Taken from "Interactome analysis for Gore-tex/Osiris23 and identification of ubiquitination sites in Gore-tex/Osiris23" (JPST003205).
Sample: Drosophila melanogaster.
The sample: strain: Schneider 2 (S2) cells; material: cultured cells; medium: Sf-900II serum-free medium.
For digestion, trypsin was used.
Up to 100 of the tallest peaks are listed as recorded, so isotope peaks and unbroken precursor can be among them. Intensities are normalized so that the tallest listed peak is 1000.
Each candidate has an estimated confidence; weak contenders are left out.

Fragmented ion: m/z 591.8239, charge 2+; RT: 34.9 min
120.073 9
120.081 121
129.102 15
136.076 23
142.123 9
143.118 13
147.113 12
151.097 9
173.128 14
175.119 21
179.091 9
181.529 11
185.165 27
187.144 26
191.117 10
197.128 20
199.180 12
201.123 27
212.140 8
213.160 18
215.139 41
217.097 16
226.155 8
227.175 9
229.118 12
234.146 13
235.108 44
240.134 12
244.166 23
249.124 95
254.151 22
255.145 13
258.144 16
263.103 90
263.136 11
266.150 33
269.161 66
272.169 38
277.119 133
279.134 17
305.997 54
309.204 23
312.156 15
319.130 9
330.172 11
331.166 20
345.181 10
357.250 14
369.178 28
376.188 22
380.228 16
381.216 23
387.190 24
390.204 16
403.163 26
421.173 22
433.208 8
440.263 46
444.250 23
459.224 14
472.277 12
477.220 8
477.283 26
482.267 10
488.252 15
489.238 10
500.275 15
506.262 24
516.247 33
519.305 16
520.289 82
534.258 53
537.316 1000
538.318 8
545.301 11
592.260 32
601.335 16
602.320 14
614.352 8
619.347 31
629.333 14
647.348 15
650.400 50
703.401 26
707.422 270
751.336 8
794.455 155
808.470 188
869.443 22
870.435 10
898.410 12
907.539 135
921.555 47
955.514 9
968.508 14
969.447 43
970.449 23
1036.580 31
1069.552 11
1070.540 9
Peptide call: ITVSYVFEPK (probable, 90%)
PTMs: none
Molecular formula: C57H87N11O16
Calculated monoisotopic mass: 1181.6332 Da
Precursor error: +0.0 ppm
Bonds covered: 6 of 9
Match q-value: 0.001
Precursor neutral mass: 1181.633 Da
Residues whose order the peaks leave open: S4-Y5, V6-E8
What each peak is:
F immonium 120.081
y1-H2O 129.102
Y immonium 136.076
y1 147.113
a2 187.144
b2-H2O 197.128
b2 215.139
y2-H2O 226.155
y2 244.166
y5-H2O 601.335
y5-NH3 602.320
y5 619.347
y7 869.443
y8 968.508
y9 1069.552